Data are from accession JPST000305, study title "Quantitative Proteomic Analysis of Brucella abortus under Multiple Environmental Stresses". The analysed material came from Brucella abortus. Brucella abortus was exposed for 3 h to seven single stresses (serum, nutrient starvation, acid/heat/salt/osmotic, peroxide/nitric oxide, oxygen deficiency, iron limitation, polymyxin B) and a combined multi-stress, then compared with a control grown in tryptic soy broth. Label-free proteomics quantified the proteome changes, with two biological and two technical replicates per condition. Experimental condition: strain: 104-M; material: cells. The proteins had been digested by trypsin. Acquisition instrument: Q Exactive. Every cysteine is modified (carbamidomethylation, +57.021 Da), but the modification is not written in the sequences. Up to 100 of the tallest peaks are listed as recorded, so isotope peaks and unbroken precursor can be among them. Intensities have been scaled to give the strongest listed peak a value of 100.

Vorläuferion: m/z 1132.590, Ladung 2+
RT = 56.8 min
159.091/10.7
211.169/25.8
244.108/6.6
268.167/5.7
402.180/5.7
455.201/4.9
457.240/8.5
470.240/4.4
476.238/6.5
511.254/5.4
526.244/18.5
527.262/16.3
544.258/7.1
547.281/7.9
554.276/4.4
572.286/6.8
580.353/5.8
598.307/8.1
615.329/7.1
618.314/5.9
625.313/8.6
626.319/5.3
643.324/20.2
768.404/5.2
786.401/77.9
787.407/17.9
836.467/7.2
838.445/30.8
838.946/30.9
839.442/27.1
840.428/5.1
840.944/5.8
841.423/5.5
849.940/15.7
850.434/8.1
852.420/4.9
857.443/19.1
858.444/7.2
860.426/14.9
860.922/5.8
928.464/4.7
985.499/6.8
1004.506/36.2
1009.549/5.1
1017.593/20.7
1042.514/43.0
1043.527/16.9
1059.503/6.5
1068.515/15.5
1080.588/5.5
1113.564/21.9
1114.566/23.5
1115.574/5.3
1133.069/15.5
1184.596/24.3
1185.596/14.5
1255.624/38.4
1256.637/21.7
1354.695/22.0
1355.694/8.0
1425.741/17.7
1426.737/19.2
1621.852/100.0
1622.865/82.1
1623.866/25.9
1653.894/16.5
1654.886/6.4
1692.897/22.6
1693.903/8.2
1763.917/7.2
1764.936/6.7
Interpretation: WGVSAAAPVAVAAAGGAAPAAAAEEK (0.99)
Chemical formula: C100H158N28O32
Share of listed intensity explained: 72%
Bonds covered: 17 of 25
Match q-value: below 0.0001
Organism: Brucella abortus
Peak assignments: 159.091 imm W, 244.108 b2, 268.167 internal APV, 476.238 y4, 511.254 internal PAAAAE, 547.281 y5, 554.276 b6-H2O, 572.286 b6, 615.329 a7, 618.314 y6, 625.313 b7-H2O, 626.319 b7-H2O isotope, 643.324 b7, 786.401 y8, 787.407 y8 isotope, 838.445 y20-NH3^2+, 838.946 y20-NH3^2+ isotope, 839.442 y20-NH3^2+ 2nd isotope, 857.443 y9, 858.444 y9 isotope, 928.464 y10, 985.499 y11, 1009.549 b11, 1042.514 y12, 1080.588 b12, 1113.564 y13, 1114.566 y13 isotope, 1115.574 y13 2nd isotope, 1184.596 y14, 1185.596 y14 isotope, 1255.624 y15, 1256.637 y15 isotope, 1354.695 y16, 1355.694 y16 isotope, 1425.741 y17, 1426.737 y17 isotope, 1621.852 y19, 1622.865 y19 isotope, 1623.866 y19 2nd isotope, 1692.897 y20, 1693.903 y20 isotope, 1763.917 y21